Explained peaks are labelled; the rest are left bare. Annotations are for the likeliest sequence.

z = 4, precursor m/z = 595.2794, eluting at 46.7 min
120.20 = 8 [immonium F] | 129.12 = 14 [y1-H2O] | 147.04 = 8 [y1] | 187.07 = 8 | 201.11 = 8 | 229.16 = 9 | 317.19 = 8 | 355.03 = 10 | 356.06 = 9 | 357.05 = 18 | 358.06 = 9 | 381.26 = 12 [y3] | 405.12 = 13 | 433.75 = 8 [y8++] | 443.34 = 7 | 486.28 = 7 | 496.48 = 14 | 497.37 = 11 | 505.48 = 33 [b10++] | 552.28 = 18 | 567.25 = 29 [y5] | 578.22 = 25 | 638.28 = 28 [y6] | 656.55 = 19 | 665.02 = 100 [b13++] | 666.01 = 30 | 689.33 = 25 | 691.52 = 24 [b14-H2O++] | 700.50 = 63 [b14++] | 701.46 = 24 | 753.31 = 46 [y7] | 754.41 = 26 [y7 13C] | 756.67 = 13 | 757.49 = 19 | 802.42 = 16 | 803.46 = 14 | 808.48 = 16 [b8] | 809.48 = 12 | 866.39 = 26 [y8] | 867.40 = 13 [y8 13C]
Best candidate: HGKELGGESNFGDALLDAGESM[Oxidation]K (prob. 0.90)
Modified residues: oxidation on M22; Theoretical neutral mass: 2377.0856 Da; Precursor mass error: +1.2 ppm; Matched intensity: 57%; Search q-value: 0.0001; Species: Homo sapiens; Measured neutral mass: 2377.088 Da; Residues whose order the peaks leave open: H1-E8, S9-N10, F11-D13, G19-E20, S21-M22

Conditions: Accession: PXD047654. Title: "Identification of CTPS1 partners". The sample analysed here came from Homo sapiens. Proteolysis was carried out with trypsin. Spectra were recorded on Orbitrap Fusion using HCD fragmentation. Expect fragment mass errors of up to 0.5 m/z.